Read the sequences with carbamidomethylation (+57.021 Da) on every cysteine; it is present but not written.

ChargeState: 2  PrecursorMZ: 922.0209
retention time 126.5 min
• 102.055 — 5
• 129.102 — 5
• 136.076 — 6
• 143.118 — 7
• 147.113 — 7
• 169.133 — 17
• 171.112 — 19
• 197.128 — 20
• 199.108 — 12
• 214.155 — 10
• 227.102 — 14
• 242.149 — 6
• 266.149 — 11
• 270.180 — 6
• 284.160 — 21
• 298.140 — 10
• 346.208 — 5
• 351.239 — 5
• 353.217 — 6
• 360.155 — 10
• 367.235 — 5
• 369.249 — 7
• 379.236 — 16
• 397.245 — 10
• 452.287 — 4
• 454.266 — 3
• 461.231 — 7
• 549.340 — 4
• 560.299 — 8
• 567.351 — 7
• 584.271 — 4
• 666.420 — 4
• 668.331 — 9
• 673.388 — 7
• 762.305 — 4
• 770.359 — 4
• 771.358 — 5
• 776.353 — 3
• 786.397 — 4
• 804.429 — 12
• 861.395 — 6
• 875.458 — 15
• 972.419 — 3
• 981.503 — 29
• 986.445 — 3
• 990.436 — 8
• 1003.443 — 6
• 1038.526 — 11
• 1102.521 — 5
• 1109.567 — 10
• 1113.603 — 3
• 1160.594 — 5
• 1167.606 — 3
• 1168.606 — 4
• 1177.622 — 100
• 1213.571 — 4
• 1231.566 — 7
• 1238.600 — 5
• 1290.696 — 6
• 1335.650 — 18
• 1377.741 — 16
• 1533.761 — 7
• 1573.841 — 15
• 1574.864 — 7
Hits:
  GIVPVSIPVPITFDFNK: secure, 99%
Formula: C89H139N19O23; Calculated mass: 1842.0291 Da; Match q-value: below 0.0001; Residues the ladder does not order: G1-I2, P8-V9, P10-I11, T12-N16
Peaks accounted for: 129.102 y1-H2O | 143.118 a2 | 147.113 y1 | 171.112 b2 | 266.149 internal PVS-H2O | 270.180 b3 | 284.160 internal PVS | 367.235 b4 | 397.245 internal PVSI | 666.420 b7 | 771.358 y6 | 981.503 y8 | 1160.594 y10-NH3 | 1177.622 y10 | 1290.696 y11 | 1377.741 y12 | 1573.841 y14
Apparently also in the isolation window: QLPFDWSEVEPTPEAYAMLVDAQK (3+, m/z 922.11): 242.149 b2 | 346.208 y3 | 461.231 y4 | 560.299 y5 | 673.388 y6 | 804.429 y7 | 875.458 y8 | 1003.443 b8 | 1038.526 y9 | 1102.521 b9 | 1109.567 y10 | 1231.566 b10 | 1238.600 y11 | 1335.650 y12 | 1533.761 y14

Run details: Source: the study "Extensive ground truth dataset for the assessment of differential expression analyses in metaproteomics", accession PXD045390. The proteins had been digested by trypsin. Acquisition details: instrument Orbitrap Exploris 480, fragmentation HCD.